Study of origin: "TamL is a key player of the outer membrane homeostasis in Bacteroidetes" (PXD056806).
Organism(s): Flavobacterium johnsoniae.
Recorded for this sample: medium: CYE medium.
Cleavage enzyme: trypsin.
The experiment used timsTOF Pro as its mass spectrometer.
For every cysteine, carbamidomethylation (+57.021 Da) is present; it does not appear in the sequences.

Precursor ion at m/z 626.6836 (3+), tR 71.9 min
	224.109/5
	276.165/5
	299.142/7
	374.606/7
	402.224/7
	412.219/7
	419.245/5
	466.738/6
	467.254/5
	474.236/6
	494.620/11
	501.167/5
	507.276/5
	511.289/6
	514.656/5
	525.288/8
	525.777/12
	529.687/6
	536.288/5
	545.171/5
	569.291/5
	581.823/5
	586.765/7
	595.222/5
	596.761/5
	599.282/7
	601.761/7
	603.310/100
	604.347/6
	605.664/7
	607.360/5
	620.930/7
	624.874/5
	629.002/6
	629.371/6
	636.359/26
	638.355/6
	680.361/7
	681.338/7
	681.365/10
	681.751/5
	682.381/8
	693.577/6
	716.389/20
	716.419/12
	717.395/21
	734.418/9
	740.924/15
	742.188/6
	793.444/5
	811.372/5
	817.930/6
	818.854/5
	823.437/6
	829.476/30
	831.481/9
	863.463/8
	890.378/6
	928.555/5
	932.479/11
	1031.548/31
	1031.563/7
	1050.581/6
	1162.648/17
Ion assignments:
603.310,y5
1031.548,b10-H2O
829.476,y7
716.389,y6
1162.648,b11
716.419,b7-H2O
932.479,b9-H2O
734.418,b7
525.288,b10++
863.463,b8
629.371,b12-H2O++
466.738,b9-H2O++
276.165,y2
536.288,b5
928.555,y8
581.823,b11++
Putative IDs:
#1 LHDGLVVESVLIPTETR | firm, 99%
Chemical formula: C83H140N22O27
From protein: Probable dual-specificity RNA methyltransferase RlmN (rlmN, A5FJ06)
Precursor neutral mass: 1877.029 Da
Residues the ladder does not order: L1-L5, P13-E15, T16-R17